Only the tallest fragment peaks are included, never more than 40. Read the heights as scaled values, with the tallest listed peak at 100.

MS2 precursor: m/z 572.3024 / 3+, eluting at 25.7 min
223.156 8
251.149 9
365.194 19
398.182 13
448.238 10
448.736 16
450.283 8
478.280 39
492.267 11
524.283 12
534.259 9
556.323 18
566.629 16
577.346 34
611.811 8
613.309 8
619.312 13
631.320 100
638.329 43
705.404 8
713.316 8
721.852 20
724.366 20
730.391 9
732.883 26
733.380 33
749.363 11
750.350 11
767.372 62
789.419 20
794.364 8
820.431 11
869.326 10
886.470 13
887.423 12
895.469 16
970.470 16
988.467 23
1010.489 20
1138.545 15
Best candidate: HINIVQDKENTTFR (confidence 99%)
Chemical formula: C74H119N23O24 | Monoisotopic mass: 1713.8798 Da | Precursor error: +3.2 ppm | Backbone bonds with an ion: 10 of 13 | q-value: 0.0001 | Order not fixed by the main ion series: T11-R14
Annotation:
* 223.156 = a2
* 251.149 = b2
* 365.194 = b3
* 448.238 = y7(2+)
* 450.283 = a4
* 478.280 = b4
* 524.283 = y4
* 566.629 = p-NH3(3+)
* 577.346 = b5
* 619.312 = y10(2+)
* 638.329 = y5
* 705.404 = b6
* 724.366 = y12-NH3(2+)
* 732.883 = y12(2+)
* 733.380 = y12(2+) iso1
* 749.363 = y6-H2O
* 750.350 = y6-NH3
* 767.372 = y6
* 789.419 = y13(2+)
* 820.431 = b7
* 895.469 = y7
* 1010.489 = y8
* 1138.545 = y9

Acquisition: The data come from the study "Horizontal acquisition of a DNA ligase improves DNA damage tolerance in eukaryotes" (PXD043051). This sample is of Adineta vaga origin. Sample conditions: material: whole animal soluble protein extract. The protease here was trypsin. Acquisition instrument: timsTOF Pro.